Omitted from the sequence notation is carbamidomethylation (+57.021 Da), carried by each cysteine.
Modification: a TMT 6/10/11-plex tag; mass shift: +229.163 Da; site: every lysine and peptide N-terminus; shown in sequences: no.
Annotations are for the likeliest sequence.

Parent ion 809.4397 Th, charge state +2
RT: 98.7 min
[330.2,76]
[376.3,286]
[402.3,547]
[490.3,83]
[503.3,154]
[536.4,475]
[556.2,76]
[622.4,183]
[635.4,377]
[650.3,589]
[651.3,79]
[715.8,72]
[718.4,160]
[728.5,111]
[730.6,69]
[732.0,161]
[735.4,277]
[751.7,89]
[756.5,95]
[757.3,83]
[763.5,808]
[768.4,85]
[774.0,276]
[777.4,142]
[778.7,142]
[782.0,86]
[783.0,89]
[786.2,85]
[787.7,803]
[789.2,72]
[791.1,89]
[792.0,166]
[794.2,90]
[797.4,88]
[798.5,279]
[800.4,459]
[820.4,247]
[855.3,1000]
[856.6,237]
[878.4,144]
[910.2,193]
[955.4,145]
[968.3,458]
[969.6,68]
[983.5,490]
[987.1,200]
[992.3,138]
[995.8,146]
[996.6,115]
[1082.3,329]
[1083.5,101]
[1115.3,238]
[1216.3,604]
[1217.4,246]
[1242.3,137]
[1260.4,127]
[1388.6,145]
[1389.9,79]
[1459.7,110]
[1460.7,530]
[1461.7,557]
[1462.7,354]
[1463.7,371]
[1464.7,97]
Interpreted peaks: 376.3 y1, 536.4 y2, 635.4 y3, 798.5 y4, 855.3 y5, 968.3 y6, 1216.3 y8, 402.3 b2, 503.3 b3, 650.3 b4, 763.5 b5, 820.4 b6, 983.5 b7, 1082.3 b8, 622.4 a4, 735.4 a5, 800.4 p-H2O^2+, 651.3 b4 isotope, 1083.5 b8 isotope, 1217.4 y8 isotope
Candidate sequences: {"GDTFIGYVCK": "confident"}
Mods: only the fixed ones | Chemical formula: C68[13C]8H118N14[15N]2O20S | Monoisotopic mass: 1616.8638 Da | Bond coverage: 8 of 9 | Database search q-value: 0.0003 | From protein: EGF-like repeat and discoidin I-like domain-containing protein 3 (EDIL3, O43854) | Position in protein: 97-106 | Taxon: Homo sapiens | Order not fixed by the main ion series: G1-D2

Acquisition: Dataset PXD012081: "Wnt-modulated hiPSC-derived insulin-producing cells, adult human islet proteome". The sample under study is from Homo sapiens. Recorded for this sample: run type: fraction series; material: hiPSC-derived pancreatic endocrine cells and adult pancreatic islets (mixed in TMT pool); extract: basic pH reversed-phase peptide fraction. The enzyme used for digestion was trypsin. MS/MS on Orbitrap Fusion, fragmentation by CID. The fragment scans are low resolution (about ±0.5 m/z).